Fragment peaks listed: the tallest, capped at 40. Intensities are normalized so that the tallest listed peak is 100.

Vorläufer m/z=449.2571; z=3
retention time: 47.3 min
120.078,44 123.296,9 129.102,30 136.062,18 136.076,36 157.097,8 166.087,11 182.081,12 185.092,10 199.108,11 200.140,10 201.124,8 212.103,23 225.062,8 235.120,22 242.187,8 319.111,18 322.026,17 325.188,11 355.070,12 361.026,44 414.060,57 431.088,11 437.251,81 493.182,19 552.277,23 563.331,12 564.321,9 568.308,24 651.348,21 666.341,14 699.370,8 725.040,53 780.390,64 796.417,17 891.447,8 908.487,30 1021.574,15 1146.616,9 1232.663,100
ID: LPNLKEVDVRY - 99%
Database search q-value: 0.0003; Order taken from the database: V9-R10
Matched peaks:
120.078,44 [?] 123.296,9 [?] 129.102,30 [?] 136.062,18 [?] 136.076,36 [immonium Y] 157.097,8 [?] 166.087,11 [?] 182.081,12 [y(1)] 185.092,10 [?] 199.108,11 [?] 200.140,10 [?] 201.124,8 [?] 212.103,23 [int. PN] 225.062,8 [?] 235.120,22 [?] 242.187,8 [int. LK] 319.111,18 [?] 322.026,17 [?] 325.188,11 [b(3)] 355.070,12 [?] 361.026,44 [?] 414.060,57 [?] 431.088,11 [?] 437.251,81 [y(3)] 493.182,19 [?] 552.277,23 [y(4)] 563.331,12 [?] 564.321,9 [?] 568.308,24 [y(9)²⁺] 651.348,21 [y(5)] 666.341,14 [?] 699.370,8 [?] 725.040,53 [?] 780.390,64 [y(6)] 796.417,17 [?] 891.447,8 [?] 908.487,30 [y(7)] 1021.574,15 [y(8)] 1146.616,9 [?] 1232.663,100 [y(10)]

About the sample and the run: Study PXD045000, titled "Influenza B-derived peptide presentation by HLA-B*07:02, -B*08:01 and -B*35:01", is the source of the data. Taxonomy: Homo sapiens. Sample conditions: strain: C1R.B*35:01; material: B-lymphoblastoid cells; genotype: transfected with HLA-B*35:01; treatment: uninfected; extract: HLA class I peptides immunopurified with W6/32 antibody; fraction: pool 1. Which protease was used? None; the peptides were measured undigested. Note that the instrument was Q Exactive.